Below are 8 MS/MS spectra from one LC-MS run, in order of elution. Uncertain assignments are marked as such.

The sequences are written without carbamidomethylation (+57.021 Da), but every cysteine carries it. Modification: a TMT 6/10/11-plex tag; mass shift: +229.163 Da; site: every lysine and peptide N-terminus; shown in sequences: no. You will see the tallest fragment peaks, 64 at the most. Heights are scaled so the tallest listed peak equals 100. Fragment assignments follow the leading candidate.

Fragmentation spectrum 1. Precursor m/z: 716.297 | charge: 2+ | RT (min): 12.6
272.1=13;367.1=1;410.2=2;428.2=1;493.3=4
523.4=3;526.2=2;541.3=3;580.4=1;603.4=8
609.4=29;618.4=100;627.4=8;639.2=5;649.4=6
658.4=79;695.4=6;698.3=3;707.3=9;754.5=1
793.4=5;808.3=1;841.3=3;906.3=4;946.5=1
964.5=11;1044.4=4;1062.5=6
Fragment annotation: 272.1 (y2); 526.2 (y4); 639.2 (y5); 841.3 (y7); 367.1 (b1); 793.4 (b5); 906.3 (b6); 428.2 (y4-H3PO4); 541.3 (y5-H3PO4); 493.3 (b3-H3PO4); 695.4 (b5-H3PO4); 808.3 (b6-H3PO4); 1062.5 (b8-H3PO4); 707.3 (parent-H2O^2)
Best match: HGS(+79.97)SDISS(+79.97)PR (prob. 85%); HGS(+79.97)SDIS(+79.97)SPR (prob. 5%); HGSS(+79.97)DISS(+79.97)PR (prob. 5%)

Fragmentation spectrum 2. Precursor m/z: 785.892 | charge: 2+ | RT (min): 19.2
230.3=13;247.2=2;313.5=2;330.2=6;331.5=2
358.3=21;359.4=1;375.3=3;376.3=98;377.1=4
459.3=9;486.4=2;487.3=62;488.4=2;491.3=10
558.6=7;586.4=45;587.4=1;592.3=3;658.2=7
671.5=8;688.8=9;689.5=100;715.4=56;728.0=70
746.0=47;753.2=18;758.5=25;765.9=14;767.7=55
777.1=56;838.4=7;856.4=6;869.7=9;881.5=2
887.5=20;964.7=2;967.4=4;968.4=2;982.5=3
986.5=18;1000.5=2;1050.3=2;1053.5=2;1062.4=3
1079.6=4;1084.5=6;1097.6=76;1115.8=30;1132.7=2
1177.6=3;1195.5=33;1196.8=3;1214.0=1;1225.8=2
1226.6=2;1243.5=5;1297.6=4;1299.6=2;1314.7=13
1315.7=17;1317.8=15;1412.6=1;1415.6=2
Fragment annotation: 376.3 (y1); 491.3 (y2); 592.3 (y3); 689.5 (y4); 856.4 (y5); 1084.5 (y7); 358.3 (b1); 487.3 (b2); 586.4 (b3); 715.4 (b4); 1195.5 (b8); 671.5 (y4-H2O); 758.5 (y5-H3PO4); 838.4 (y5-H2O); 887.5 (y6-H3PO4); 967.4 (y6-H2O); 986.5 (y7-H3PO4); 881.5 (b6-H3PO4); 982.5 (b7-H3PO4); 1062.4 (b7-H2O); 1097.6 (b8-H3PO4); 1177.6 (b8-H2O); 330.2 (a1); 459.3 (a2); 777.1 (parent-H2O^2); 359.4 (b1+i); 377.1 (y1+i); 488.4 (b2+i); 587.4 (b3+i)
Best match: QEVES(+79.97)PTDK (prob. 99%)

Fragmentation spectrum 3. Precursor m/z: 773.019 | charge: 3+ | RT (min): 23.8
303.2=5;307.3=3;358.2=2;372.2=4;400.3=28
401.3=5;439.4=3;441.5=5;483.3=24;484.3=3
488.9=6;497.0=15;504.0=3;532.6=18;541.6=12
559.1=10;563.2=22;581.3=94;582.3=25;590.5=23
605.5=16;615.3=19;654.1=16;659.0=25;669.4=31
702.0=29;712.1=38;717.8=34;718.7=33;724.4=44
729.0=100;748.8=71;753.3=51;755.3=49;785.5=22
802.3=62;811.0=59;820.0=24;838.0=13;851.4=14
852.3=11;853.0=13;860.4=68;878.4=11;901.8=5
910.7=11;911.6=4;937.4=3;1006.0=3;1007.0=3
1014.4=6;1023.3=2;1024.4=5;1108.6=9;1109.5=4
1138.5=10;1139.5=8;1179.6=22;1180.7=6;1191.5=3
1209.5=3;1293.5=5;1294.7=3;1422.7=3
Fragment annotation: 303.2 (y2); 400.3 (y3); 581.3 (y4); 1024.4 (y8); 1138.5 (y9); 1209.5 (y10); 605.5 (y10^2); 717.8 (y12^2); 358.2 (b1); 615.3 (b4); 1108.6 (b8); 1179.6 (b9); 590.5 (b9^2); 1293.5 (b10); 1422.7 (b11); 712.1 (b11^2); 483.3 (y4-H3PO4); 563.2 (y4-H2O); 878.4 (y7-NH3); 1191.5 (y10-H2O); 785.5 (b6-H3PO4); 541.6 (b9-H3PO4^2); 910.7 (b15-H3PO4^2); 1023.3 (b17-H3PO4^2); 669.4 (y11^2 or y6-H3PO4); 401.3 (y3+i); 1109.5 (b8+i); 1139.5 (y9+i); 1180.7 (b9+i); 1294.7 (b10+i)
Best match: QGSITS(+79.97)PQANEQSVT(+79.97)PQR (prob. 70%); QGSIT(+79.97)SPQANEQSVT(+79.97)PQR (prob. 20%); QGS(+79.97)ITSPQANEQSVT(+79.97)PQR (prob. 10%)

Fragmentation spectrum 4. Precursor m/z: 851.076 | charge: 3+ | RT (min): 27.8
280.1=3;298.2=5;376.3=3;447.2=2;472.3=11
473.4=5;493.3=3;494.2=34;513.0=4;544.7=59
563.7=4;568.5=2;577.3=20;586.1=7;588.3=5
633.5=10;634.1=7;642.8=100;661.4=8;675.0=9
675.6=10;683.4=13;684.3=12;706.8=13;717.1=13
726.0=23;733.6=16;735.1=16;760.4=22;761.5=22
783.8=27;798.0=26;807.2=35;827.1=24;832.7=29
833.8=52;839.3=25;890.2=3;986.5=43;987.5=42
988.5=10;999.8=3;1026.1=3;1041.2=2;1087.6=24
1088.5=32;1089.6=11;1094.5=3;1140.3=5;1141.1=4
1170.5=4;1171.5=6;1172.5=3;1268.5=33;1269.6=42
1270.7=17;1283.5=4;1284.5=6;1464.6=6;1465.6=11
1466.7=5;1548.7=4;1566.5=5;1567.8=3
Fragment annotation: 760.4 (y7); 986.5 (y9); 494.2 (y9^2); 1087.6 (y10); 544.7 (y10^2); 1283.5 (y12); 642.8 (y12^2); 706.8 (y13^2); 472.3 (b2); 1268.5 (b9); 683.4 (b10^2); 1464.6 (b11); 783.8 (b12^2); 633.5 (y12-H2O^2); 1170.5 (b9-H3PO4); 1548.7 (b12-NH3)
Best match: LEPSTS(+79.97)TDQPVTPEPTSQATR (prob. 35%); LEPS(+79.97)TSTDQPVTPEPTSQATR (prob. 35%); LEPST(+79.97)STDQPVTPEPTSQATR (prob. 10%); LEPSTST(+79.97)DQPVTPEPTSQATR (prob. 5%)

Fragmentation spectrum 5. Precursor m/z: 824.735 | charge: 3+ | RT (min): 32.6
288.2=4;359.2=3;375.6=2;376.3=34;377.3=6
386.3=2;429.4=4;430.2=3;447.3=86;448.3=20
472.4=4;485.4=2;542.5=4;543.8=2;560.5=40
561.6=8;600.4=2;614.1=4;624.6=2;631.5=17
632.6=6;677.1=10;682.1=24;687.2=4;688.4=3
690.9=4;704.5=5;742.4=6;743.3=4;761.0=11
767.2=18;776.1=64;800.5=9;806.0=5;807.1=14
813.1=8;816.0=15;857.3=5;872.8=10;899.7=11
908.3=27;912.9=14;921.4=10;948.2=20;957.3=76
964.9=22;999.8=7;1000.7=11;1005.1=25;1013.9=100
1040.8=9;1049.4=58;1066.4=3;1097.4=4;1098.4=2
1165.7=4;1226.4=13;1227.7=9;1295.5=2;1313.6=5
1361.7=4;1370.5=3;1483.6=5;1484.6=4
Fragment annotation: 376.3 (y1); 447.3 (y2); 560.5 (y3); 631.5 (y4); 359.2 (b1); 472.4 (b2); 767.2 (b4); 1097.4 (b7); 1226.4 (b8); 1313.6 (b9); 1370.5 (b10); 1483.6 (b11); 921.4 (b14^2); 957.3 (b15^2); 1013.9 (b16^2); 1049.4 (b17^2); 1295.5 (b9-H2O); 872.8 (b14-H3PO4^2); 948.2 (b15-H2O^2); 964.9 (b16-H3PO4^2); 908.3 (b15-H3PO4^2 or y15-H2O^2); 377.3 (y1+i); 448.3 (y2+i); 561.6 (y3+i); 632.6 (y4+i); 1098.4 (b7+i); 1484.6 (b11+i)
Best match: ELS(+79.97)QNTDESGLNDEAIAK (prob. 95%); ELSQNT(+79.97)DESGLNDEAIAK (prob. 5%)

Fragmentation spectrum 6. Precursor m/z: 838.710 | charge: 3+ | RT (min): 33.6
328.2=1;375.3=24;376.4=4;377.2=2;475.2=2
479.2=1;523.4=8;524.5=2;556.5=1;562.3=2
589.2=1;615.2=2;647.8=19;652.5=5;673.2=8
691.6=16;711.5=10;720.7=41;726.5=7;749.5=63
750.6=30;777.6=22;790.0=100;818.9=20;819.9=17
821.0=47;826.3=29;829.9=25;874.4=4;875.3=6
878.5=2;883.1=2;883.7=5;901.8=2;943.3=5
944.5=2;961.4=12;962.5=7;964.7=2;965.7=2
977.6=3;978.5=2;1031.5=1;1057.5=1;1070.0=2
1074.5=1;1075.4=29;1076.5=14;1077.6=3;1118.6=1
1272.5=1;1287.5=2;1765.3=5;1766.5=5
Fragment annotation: 523.4 (y2); 652.5 (y3); 749.5 (y4); 375.3 (y4^2); 878.5 (y5); 965.7 (y6); 720.7 (y10^2); 777.6 (y11^2); 901.8 (y13^2); 961.4 (b6); 1075.4 (b7); 1287.5 (b9); 818.9 (b12^2); 883.7 (b13^2); 1070.0 (b16^2); 711.5 (y10-H2O^2); 615.2 (b4-H3PO4); 977.6 (b7-H3PO4); 1074.5 (b8-H3PO4); 726.5 (b11-H3PO4^2); 874.4 (b13-H2O^2); 883.1 (b14-H3PO4^2); 524.5 (y2+i); 750.6 (y4+i); 962.5 (b6+i); 978.5 (b7-H3PO4+i); 1076.5 (b7+i)
Best match: SQS(+79.97)TTFNPDDM(+15.99)SEPEFK (prob. 60%); S(+79.97)QSTTFNPDDM(+15.99)SEPEFK (prob. 30%); SQST(+79.97)TFNPDDM(+15.99)SEPEFK (prob. 5%)

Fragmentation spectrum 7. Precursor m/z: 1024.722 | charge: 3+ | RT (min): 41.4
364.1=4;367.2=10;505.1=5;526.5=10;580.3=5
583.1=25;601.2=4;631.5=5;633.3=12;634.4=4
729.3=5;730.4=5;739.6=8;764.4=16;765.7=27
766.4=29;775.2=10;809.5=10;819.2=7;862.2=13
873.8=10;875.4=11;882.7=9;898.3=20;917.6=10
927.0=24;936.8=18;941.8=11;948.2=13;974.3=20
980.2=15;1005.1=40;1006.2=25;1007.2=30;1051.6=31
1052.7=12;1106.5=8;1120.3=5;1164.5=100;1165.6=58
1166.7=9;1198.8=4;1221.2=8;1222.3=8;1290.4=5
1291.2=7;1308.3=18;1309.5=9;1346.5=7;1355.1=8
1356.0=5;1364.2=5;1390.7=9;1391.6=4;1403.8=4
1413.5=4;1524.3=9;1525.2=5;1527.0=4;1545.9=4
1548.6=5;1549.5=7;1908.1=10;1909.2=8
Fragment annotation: 364.1 (y3); 580.3 (y5); 862.2 (y7); 1120.3 (y9); 1221.2 (y10); 1308.3 (y11); 1524.3 (y13); 505.1 (b2); 633.3 (b3); 764.4 (b4); 1051.6 (b7); 1164.5 (b8); 1390.7 (b10); 1548.6 (b12); 775.2 (b12^2); 1355.1 (b22^2); 1290.4 (y11-H2O); 809.5 (b13-H2O^2); 873.8 (b14-H2O^2); 917.6 (b15-H2O^2); 634.4 (b3+i); 1052.7 (b7+i); 1165.6 (b8+i); 1222.3 (y10+i); 1309.5 (y11+i); 1391.6 (b10+i); 1525.2 (y13+i)
Best match: FQQMGDDLPESASESTEES(+79.97)DSEDDD (prob. 40%); FQQMGDDLPESASESTEESDS(+79.97)EDDD (prob. 20%); FQQMGDDLPESAS(+79.97)ESTEESDSEDDD (prob. 15%); FQQMGDDLPES(+79.97)ASESTEESDSEDDD (prob. 15%)

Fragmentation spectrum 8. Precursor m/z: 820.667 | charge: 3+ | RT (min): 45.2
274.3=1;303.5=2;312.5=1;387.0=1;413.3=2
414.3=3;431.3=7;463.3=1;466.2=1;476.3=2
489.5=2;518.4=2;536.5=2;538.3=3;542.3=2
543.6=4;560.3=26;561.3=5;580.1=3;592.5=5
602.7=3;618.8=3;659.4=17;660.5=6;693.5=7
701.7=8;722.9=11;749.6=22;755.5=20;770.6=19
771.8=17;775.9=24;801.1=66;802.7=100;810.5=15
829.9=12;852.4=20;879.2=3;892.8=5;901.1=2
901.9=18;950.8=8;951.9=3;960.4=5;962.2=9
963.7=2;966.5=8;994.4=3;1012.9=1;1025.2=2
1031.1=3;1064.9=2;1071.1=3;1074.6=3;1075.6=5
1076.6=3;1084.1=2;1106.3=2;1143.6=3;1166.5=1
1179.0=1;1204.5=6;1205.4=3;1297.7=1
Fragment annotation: 431.3 (y3); 560.3 (y4); 659.4 (y5); 960.4 (y8); 693.5 (y11^2); 749.6 (y12^2); 1075.6 (b7); 1204.5 (b8); 950.8 (b14^2); 1143.6 (b17^2); 413.3 (y3-H2O); 701.7 (b10-H3PO4^2); 852.4 (b13-H3PO4^2); 966.5 (b15-H3PO4^2); 561.3 (y4+i); 660.5 (y5+i); 1076.6 (b7+i); 1205.4 (b8+i)
Best match: ASMS(+79.97)EFLES(+79.97)EDGEVEQQR (prob. 60%); AS(+79.97)MSEFLES(+79.97)EDGEVEQQR (prob. 40%)

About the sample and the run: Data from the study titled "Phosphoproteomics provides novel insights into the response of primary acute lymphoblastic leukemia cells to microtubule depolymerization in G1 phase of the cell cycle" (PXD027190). The material is from Homo sapiens. Sample details: strain: ALL-5 primary acute lymphoblastic leukemia cells; material: cells (G1 phase, elutriated); health: acute lymphoblastic leukemia; medium: Iscove's Modified Dulbecco's Medium with supplements; extract: phosphopeptide enriched (TiO2 and Fe-NTA). Proteins were digested with trypsin. The mass spectrometer was Orbitrap Fusion Lumos. The fragment scans are low resolution (about ±0.5 m/z).